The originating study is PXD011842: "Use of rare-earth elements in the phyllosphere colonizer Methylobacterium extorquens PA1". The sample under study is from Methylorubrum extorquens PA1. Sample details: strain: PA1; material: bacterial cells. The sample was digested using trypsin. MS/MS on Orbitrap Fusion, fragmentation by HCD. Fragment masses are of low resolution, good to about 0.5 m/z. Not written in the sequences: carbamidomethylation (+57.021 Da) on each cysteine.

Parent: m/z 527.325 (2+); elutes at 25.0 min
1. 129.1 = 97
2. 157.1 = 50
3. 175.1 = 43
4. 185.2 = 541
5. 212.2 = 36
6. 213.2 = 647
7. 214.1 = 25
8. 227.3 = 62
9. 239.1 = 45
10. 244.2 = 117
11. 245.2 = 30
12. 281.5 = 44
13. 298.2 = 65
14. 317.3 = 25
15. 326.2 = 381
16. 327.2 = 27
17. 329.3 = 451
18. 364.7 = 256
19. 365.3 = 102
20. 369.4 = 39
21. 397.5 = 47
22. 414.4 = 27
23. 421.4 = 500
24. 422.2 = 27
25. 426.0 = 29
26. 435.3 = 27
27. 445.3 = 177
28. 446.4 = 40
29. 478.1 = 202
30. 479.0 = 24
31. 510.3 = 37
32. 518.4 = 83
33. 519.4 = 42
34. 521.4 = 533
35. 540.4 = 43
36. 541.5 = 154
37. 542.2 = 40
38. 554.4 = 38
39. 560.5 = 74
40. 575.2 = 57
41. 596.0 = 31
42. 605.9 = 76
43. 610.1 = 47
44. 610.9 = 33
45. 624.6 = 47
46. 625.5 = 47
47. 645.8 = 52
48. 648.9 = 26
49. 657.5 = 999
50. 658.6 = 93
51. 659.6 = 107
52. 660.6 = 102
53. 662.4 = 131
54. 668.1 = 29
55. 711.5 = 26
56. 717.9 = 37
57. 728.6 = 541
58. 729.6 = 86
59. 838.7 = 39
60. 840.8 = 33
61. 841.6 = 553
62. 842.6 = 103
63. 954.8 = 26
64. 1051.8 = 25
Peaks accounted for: 175.1: y1 +R, 317.3: y3 +AA, 445.3: y4 +K, 560.5: y5 +D, 657.5: y6 +P, 329.3: y6(2+), 728.6: y7 +A, 364.7: y7(2+), 841.6: y8 +I, 421.4: y8(2+), 954.8: y9 +L, 478.1: y9(2+), 213.2: b2 +VL, 326.2: b3 +I, 397.5: b4 +A, 711.5: y7-NH3, 185.2: a2, 518.4: prec-H2O(2+), 446.4: y4 iso1, 658.6: y6 iso1, 729.6: y7 iso1, 842.6: y8 iso1
Putative peptide: VLIAPDKAAR (99%)
Mods: none
Molecular formula: C47H84N14O13
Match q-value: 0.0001
Protein's organism: Methylorubrum extorquens
Stretches of unproven order: none